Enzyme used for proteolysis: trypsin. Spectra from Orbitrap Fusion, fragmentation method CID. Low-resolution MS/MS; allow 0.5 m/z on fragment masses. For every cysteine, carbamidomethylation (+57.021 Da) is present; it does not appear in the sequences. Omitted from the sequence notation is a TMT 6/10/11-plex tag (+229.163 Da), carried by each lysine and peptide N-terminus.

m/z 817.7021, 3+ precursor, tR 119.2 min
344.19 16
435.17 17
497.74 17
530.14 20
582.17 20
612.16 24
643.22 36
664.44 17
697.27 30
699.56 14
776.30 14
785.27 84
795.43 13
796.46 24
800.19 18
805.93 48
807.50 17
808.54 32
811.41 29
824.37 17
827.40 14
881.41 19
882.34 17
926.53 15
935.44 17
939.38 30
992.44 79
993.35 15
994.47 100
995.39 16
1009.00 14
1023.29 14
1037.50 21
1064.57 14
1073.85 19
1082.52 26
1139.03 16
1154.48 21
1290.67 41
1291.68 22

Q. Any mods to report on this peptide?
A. Yes, this peptide carries oxidation on M17.

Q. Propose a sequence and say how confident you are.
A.
  TYGLCGICDENGANDFM[Oxidation]LR | near certain

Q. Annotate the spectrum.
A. y3 435.17 | b7^2+ 497.74 | y4 582.17 | b4 664.44 | y5 697.27 | b12-H2O^2+ 776.30 | b12^2+ 785.27 | y6 811.41 | b5 824.37 | b6 881.41 | y7 882.34 | b15-H2O^2+ 926.53 | b15^2+ 935.44 | y8 939.38 | b7 994.47 | b7 iso1 995.39 | b16^2+ 1009.00 | b17^2+ 1082.52 | b18^2+ 1139.03 | b8 1154.48